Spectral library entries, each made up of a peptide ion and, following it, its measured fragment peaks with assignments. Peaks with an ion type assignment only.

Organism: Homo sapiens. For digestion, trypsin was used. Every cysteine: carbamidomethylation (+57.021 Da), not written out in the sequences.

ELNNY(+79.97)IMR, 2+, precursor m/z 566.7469
306.16; 23 (y2) / 339.17; 12 (b3-18) / 388.66; 5 (y5(2+)) / 419.24; 23 (y3) / 437.17; 5 (y6-17(2+)) /
453.21; 3 (b4-18) / 472.12; 8 (int NNY(+79.97)) / 493.72; 5 (y7-17(2+)) / 662.27; 53 (y4) / 696.24; 25 (b5-18) /
714.25; 6 (b5) / 759.29; 6 (y5-17) / 776.32; 68 (y5) / 873.34; 27 (y6-17) / 890.36; 100 (y6) /
986.42; 4 (y7-17) / 1003.45; 12 (y7)
Estimated probability: 0.99

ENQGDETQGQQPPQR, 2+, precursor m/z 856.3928
354.14; 1 (b3-18) / 400.23; 2 (y3) / 480.26; 1 (y4-17) / 497.28; 39 (y4) / 544.20; 2 (b5) /
625.34; 8 (y5) / 655.23; 2 (b6-18) / 673.24; 2 (b6) / 753.40; 3 (y6) / 756.28; 3 (b7-18) /
774.29; 3 (b7) / 793.39; 1 (y7-17) / 810.42; 10 (y7) / 847.39; 3 (p-18(2+)) / 884.34; 4 (b8-18) /
902.35; 3 (b8) / 938.48; 6 (y8) / 942.35; 1 (b9-17) / 1069.43; 1 (b10-18) / 1197.47; 7 (b11-18) /
1215.49; 10 (b11) / 1340.63; 2 (y12) / 1450.66; 2 (y13-18) / 1468.68; 7 (y13) / 1711.76; 100 (p)
Estimated probability: 0.99